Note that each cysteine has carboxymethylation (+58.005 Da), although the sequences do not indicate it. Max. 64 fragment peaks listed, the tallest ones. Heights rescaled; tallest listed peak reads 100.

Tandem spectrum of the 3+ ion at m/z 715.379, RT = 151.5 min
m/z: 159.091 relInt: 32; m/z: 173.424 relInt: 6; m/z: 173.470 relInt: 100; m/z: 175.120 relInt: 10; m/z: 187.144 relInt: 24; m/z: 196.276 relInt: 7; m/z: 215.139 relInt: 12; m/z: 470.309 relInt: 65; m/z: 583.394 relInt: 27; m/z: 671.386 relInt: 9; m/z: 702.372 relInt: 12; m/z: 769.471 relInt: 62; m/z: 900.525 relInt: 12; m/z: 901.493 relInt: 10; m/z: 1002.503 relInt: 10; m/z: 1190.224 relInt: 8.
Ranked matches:
#1 TLWTILDGTDQMWLPVVR (strong)
Modified residues: none
Chemical formula: C99H154N24O27S
Monoisotopic mass: 2143.1136 Da
Cleavages seen: 5 of 17
Precursor neutral mass: 2143.115 Da
Peak labels:
470.309 y4
769.471 y6
159.091 immonium W
583.394 y5
187.144 a2
215.139 b2
175.120 y1

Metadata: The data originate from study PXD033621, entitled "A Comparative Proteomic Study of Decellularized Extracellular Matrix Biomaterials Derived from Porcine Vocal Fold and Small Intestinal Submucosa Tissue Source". Organism: Sus scrofa. Recorded for this sample: material: vocal fold; treatment: native (not decellularized). Proteolysis: trypsin. Analysis was carried out on Orbitrap Fusion.